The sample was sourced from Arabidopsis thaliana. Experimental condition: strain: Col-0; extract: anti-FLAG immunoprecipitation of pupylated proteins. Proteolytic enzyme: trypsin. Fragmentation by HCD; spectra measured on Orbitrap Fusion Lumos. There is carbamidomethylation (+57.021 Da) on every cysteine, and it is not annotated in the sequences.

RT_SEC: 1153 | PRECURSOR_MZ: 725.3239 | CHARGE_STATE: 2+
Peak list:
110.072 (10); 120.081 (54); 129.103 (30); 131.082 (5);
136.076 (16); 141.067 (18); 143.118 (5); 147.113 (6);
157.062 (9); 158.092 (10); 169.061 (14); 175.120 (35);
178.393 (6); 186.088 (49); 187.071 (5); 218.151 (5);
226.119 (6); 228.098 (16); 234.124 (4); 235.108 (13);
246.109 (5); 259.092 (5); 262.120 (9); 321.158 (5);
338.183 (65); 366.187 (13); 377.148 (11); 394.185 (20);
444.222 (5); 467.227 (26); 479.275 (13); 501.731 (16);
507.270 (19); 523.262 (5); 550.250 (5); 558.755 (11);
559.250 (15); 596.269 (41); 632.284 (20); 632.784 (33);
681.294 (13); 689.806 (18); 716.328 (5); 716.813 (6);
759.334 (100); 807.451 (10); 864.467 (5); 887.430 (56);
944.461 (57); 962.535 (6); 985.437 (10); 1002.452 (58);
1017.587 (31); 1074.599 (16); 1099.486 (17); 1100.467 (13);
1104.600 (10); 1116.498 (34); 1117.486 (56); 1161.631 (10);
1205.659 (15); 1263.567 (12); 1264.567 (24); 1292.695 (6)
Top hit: ANFN[Deamidated]DKYEEYR
Estimated confidence: high, 95%
Other candidates: -
Mods: deamidation on N4; Calculated monoisotopic mass: 1448.6208 Da; Matched intensity: 64%
Marked peaks: y(1) 175.120 | y(2) 338.183 | y(3) 467.227 | y(4) 596.269 | y(5) 759.334 | y(6) 887.430 | y(6)^2+ 444.222 | y(7) 1002.452 | y(7)^2+ 501.731 | y(8) 1117.486 | y(8)^2+ 559.250 | y(9) 1264.567 | y(9)^2+ 632.784 | y(10)^2+ 689.806 | b(2) 186.088 | y(2)-NH3 321.158 | y(7)-NH3 985.437 | y(8)-H2O 1099.486 | y(8)-NH3 1100.467 | y(10)-NH3^2+ 681.294 | b(2)-NH3 169.061 | a(2) 158.092 | prec-NH3^2+ 716.813 | int(NF-CO) 234.124 | int(EE) 259.092 | int(NF) 262.120 | int(NFN[Deamidated]) 377.148 | int(KYEE) 550.250 | Imm-F 120.081 | Imm-Y 136.076